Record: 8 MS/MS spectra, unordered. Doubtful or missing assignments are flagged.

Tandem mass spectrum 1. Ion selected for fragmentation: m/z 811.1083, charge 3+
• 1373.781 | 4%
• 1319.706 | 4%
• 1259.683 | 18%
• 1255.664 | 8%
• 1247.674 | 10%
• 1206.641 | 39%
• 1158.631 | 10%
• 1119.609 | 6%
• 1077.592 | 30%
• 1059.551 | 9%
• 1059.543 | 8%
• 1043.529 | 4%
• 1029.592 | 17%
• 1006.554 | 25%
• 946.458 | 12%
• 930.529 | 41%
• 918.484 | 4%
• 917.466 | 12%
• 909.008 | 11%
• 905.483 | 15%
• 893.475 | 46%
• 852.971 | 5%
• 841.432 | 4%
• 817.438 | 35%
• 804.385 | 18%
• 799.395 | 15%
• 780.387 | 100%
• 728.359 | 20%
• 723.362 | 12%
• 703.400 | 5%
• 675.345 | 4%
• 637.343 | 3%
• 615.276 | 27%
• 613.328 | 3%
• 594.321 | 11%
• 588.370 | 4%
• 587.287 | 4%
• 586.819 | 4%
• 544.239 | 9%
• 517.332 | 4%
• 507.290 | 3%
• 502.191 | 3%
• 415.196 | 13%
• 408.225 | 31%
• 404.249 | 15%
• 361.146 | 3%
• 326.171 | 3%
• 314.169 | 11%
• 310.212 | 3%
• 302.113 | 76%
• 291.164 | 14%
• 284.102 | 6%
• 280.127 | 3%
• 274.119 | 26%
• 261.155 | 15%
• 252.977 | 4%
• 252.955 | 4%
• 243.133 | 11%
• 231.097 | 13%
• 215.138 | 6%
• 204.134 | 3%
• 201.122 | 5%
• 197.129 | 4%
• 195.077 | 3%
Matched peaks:
  291.16 y3+ +GSK
  404.25 y4+ +L
  517.33 y5+ +L
  588.37 y6+ +A
  703.40 y7+ +D
  817.44 y8+ +N
  930.53 y9+ +L
  1029.59 y10+ +V
  1158.63 y11+ +E
  1259.68 y12+ +T
  799.40 b7+
  946.46 b8+ +F
  1059.55 b9+ +L
  586.82 b10++ +I
  637.34 b11++ +T
  1255.66 b11-H2O+
  415.20 int. KGDN
Match: [Carbamyl]-VLEKGDNFLITEVLNDALLGSK
Confidence in the match: 0.75
Runners-up: other (prob. 0.25)
Observed mass: 2430.303 Da

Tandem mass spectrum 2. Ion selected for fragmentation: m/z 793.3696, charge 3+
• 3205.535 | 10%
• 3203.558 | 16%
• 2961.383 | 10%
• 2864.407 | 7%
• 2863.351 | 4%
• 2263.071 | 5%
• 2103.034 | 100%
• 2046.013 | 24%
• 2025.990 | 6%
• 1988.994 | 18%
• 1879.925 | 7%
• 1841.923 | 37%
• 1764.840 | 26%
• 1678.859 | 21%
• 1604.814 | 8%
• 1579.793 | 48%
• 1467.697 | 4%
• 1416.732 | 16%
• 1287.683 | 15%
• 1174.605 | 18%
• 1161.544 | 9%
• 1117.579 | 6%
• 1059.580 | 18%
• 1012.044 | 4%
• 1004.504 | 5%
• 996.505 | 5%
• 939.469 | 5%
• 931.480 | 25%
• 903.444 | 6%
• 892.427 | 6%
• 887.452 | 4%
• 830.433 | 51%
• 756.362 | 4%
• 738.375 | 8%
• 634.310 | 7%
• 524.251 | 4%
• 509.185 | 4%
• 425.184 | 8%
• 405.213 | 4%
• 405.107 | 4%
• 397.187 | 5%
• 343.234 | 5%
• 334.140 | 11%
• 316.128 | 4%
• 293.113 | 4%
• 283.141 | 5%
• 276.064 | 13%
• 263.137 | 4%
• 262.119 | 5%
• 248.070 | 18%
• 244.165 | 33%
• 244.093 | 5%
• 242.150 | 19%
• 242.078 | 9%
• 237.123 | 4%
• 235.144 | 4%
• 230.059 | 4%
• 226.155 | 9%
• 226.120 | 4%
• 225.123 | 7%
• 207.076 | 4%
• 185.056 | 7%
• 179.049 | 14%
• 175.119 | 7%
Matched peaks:
  175.12 y1+ +R
  634.31 y4+ +C[Carbamidomethyl]WL
  830.43 y6+ +PV
  931.48 y7+ +T
  1059.58 y8+ +K
  1174.61 y9+ +D
  1287.68 y10+ +L
  1416.73 y11+ +E
  1579.79 y12+ +Y
  1678.86 y13+ +V
  1841.92 y14+ +Y
  1988.99 y15+ +F
  2046.01 y16+ +G
  2103.03 y17+ +G
  2263.07 y18+ +C[Carbamidomethyl]
  276.06 b2+ +N[Deamidated]C[Carbamidomethyl]
  248.07 a2+
  235.14 int. YV-CO
  262.12 int. GGF
  263.14 int. YV
  293.11 int. YE
  425.18 int. GGFY
Match: N[Deamidated]C[Carbamidomethyl]GGFYVYELDKTPVC[Carbamidomethyl]WLR
Confidence in the match: 0.99
Modified residues: deamidation on N1, carbamidomethylation on C2 and carbamidomethylation on C16; Elemental formula: C108H156N26O31S2; Bonds covered: 15 of 18; Observed mass: 2377.087 Da; Residues the ladder does not order: P14-V15, C16-L18

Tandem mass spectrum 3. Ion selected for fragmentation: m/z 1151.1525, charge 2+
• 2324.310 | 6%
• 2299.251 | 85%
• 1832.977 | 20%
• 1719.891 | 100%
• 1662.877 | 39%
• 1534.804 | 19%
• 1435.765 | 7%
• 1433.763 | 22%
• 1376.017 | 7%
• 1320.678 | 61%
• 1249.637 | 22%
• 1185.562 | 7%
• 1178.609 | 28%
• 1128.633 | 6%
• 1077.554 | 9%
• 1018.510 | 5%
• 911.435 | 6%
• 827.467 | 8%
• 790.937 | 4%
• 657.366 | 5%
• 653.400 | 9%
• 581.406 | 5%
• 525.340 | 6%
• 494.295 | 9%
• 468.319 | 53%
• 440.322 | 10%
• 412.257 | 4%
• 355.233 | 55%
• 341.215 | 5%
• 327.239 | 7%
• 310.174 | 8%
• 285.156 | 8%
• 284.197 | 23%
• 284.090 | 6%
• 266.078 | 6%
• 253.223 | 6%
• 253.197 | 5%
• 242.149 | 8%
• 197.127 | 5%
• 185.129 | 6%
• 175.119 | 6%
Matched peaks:
  310.17 y2+ +YK
  494.30 y4+ +AL
  657.37 y5+ +Y
  827.47 y7+ +GL
  1077.55 y9+ +SY
  1178.61 y10+ +T
  1249.64 y11+ +A
  1320.68 y12+ +A
  1433.76 y13+ +L
  1534.80 y14+ +T
  1662.88 y16+ +GA
  1719.89 y17+ +G
  1832.98 y18+ +L
  284.20 b3+ +IGI
  468.32 b5+ +IA
  581.41 b6+ +L
  440.32 a5+
  185.13 int. IA
  242.15 int. ALG
  355.23 int. GIIA
Match: IGIIALGGATLAATSYGLYALYK picked at isotope +1
Confidence in the match: 0.95
Modified residues: none; Elemental formula: C109H174N24O30; Bonds covered: 14 of 22; Source protein: Uncharacterized protein (NEMVEDRAFT_v1g231967, A7RLK5); Organism: Nematostella vectensis; Observed mass: 2300.290 Da (M+1 peak); Residues the ladder does not order: I1-I3, I4-A5, G8-A9, S15-Y16, G17-L18, A20-L21, Y22-K23

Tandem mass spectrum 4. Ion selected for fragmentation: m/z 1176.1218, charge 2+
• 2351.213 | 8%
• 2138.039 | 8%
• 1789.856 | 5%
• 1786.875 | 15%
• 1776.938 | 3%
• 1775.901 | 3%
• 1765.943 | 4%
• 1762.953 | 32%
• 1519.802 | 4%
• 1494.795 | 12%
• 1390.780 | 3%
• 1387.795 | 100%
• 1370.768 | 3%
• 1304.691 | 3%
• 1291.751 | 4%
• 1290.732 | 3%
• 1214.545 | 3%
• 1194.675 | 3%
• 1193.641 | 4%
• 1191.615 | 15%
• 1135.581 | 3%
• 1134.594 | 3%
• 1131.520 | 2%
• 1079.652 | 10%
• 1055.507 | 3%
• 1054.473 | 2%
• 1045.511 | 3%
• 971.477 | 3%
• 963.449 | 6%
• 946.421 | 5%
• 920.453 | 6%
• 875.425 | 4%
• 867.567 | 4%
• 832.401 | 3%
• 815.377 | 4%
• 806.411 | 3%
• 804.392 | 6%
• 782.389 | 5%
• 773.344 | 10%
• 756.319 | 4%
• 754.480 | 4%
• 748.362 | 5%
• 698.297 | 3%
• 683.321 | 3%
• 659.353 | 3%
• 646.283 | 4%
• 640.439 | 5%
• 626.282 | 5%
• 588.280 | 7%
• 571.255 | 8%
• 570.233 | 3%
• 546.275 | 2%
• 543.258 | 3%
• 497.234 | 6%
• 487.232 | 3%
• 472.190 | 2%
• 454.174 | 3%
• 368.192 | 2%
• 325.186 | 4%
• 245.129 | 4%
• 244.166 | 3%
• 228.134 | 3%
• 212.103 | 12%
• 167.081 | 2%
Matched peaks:
  640.44 y6+
  754.48 y7+ +N
  867.57 y8+ +I
  1079.65 y10+ +PD
  1290.73 y12+ +PN
  1387.80 y13+ +P
  1762.95 y16+ +PFM
  487.23 b5+
  588.28 b6+ +T
  832.40 b8+ +PF
  963.45 b9+ +M
  1370.77 y13-NH3+
  571.26 b6-NH3+
  815.38 b8-NH3+
  946.42 b9-NH3+
  212.10 int. PN
  228.13 int. IN
  245.13 int. PF
  325.19 int. INP
Match: AVANMTPFMPPNPDINPLLGLK picked at isotope +1
Confidence in the match: 0.90
Modified residues: none; Elemental formula: C107H172N26O29S2; Bonds covered: 9 of 21; Source protein: AB hydrolase-1 domain-containing protein (NEMVEDRAFT_v1g237970, A7RFZ6); Organism: Nematostella vectensis; Observed mass: 2350.229 Da (M+1 peak); Residues the ladder does not order: A1-M5, P7-F8, P11-N12, P13-D14, P17-K22

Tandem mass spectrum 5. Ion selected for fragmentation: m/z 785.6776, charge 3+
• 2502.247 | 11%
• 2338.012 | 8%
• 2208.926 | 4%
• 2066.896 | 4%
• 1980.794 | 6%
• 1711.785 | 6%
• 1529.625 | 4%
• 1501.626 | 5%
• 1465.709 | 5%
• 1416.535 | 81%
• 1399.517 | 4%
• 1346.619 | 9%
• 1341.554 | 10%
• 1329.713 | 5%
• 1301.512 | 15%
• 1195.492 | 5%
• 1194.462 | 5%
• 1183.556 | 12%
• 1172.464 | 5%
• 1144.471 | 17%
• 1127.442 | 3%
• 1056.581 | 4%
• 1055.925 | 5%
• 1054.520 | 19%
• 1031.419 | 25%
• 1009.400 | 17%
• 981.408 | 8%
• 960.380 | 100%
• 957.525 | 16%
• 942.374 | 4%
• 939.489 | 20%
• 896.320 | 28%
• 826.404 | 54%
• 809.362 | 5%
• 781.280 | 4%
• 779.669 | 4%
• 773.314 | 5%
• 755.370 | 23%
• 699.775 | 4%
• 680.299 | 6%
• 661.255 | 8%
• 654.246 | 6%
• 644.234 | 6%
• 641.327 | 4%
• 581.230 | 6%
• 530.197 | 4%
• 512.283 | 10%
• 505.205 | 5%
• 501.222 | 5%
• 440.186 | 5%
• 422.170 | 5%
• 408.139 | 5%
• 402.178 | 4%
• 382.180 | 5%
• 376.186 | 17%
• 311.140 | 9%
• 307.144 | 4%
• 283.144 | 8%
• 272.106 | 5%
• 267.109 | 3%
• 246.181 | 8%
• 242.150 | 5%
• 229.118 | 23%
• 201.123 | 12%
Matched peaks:
  246.18 y2+ +VK
  512.28 y4+ +HE
  641.33 y5+ +E
  755.37 y6+ +N
  826.40 y7+ +A
  939.49 y8+ +I
  1054.52 y9+ +D
  1183.56 y10+ +E
  1346.62 y11+ +Y
  1711.79 y14+ +HDL
  272.11 b2+ +C[Pyro-carbamidomethyl]K
  644.23 b5+ +QED
  896.32 b7+ +HD
  1009.40 b8+ +L
  505.21 b8++
  1172.46 b9+ +Y
  1301.51 b10+ +E
  1416.54 b11+ +D
  1529.63 b12+ +I
  1980.79 b16+
  2208.93 b18+ +EV
  2066.90 y17-NH3+
  1399.52 b11-NH3+
  699.78 b11-H2O++
  981.41 a8+
  1144.47 a9+
  1501.63 a12+
  779.67 prec-H2O+++
  201.12 int. DL-CO
  229.12 int. DL
  267.11 int. EH
  408.14 int. YED
Match: C[Pyro-carbamidomethyl]KQEDHDLYEDIANEHEVK
Confidence in the match: 0.75
Runners-up: other (prob. 0.25)
Observed mass: 2354.011 Da

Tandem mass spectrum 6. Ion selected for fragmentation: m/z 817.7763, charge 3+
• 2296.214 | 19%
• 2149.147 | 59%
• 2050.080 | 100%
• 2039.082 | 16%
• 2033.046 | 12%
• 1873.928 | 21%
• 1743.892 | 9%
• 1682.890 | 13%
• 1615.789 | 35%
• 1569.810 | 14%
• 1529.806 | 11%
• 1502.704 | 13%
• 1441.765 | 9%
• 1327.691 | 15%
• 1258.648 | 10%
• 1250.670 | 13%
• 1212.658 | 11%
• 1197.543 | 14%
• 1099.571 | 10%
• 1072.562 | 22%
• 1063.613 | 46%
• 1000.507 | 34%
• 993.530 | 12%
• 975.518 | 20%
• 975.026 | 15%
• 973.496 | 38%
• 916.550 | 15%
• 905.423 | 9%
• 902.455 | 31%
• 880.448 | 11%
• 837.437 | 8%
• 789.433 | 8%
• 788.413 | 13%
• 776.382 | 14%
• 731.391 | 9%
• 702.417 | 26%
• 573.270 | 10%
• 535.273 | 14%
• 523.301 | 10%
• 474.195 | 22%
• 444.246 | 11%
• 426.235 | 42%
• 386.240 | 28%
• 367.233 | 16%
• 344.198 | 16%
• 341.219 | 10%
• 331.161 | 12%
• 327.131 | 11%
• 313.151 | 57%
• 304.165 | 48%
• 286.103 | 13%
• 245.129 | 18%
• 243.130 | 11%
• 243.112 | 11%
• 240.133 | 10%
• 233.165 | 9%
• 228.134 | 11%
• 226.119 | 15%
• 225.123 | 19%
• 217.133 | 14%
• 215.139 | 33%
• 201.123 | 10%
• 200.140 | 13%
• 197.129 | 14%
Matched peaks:
  837.44 y7+
  1000.51 y8+ +Y
  1099.57 y9+ +V
  1212.66 y10+ +L
  1327.69 y11+ +D
  1569.81 y13+ +EI
  1682.89 y14+ +I
  243.13 b2+ +EL
  225.12 b2-H2O+
  993.53 b10-NH3+
  215.14 a2+
Match: ELGIGNAIIEIDLVYNGIDYKK picked at isotope +1
Confidence in the match: 0.75
Runners-up: ELGIGN[Deamidated]AIIEIDLVYNGIDYKK (prob. 0.15)
Deamidation and a 13C precursor both add about 1 Da.
Source protein: Uncharacterized protein (NEMVEDRAFT_v1g246312, A7SN52); Organism: Nematostella vectensis; Observed mass: 2450.307 Da (M+1 peak)

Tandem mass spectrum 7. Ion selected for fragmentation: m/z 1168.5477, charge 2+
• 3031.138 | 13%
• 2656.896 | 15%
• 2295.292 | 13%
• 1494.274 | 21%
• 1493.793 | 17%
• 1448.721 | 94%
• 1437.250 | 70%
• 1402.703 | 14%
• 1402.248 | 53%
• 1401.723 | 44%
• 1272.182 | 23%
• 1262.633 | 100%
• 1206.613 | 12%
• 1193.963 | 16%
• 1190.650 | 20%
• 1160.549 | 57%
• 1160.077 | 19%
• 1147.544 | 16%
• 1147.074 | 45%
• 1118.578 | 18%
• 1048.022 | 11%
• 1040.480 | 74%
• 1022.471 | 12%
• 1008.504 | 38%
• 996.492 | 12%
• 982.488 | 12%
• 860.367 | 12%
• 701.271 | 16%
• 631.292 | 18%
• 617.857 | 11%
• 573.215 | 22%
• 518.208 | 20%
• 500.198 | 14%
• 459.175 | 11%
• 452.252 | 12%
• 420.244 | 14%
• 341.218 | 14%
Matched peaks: none made
Match: no reliable match
Observed mass: 2335.081 Da

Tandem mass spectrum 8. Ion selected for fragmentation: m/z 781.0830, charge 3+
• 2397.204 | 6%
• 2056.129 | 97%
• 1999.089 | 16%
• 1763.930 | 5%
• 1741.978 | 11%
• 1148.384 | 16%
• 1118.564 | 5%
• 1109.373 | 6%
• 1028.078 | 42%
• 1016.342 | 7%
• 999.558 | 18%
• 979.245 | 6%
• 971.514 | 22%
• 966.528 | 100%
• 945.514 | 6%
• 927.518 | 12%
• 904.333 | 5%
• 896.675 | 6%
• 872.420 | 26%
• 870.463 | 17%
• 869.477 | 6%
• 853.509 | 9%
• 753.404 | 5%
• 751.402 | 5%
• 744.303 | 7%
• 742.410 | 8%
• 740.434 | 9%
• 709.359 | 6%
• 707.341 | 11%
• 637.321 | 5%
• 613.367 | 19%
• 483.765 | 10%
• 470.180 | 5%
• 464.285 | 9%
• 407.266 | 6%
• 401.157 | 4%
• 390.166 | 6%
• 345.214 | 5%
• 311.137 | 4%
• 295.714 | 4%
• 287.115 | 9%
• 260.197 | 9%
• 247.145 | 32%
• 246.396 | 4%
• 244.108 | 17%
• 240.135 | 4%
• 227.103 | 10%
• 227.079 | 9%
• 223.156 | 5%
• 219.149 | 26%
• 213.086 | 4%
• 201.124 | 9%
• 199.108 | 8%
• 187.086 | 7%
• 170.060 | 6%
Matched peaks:
  260.20 y2+ +IK
  407.27 y3+ +F
  999.56 y18++
  1028.08 y19++ +G
  287.12 b2+ +[Carbamyl]-GW
  401.16 b4+ +GG
  870.46 b8+
  470.18 b5-H2O+
Match: [Carbamyl]-GWGGSLLRPEATGYGLLYFIK
Confidence in the match: 0.35
Runners-up: other (prob. 0.65)
Observed mass: 2340.227 Da

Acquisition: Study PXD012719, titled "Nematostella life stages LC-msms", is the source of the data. The sample derives from Nematostella vectensis. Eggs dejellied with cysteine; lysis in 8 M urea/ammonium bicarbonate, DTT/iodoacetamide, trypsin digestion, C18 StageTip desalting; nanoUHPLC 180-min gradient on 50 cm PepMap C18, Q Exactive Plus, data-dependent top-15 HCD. Enzyme used for proteolysis: trypsin. The software merged each recognised isotope cluster into one peak at charge 1.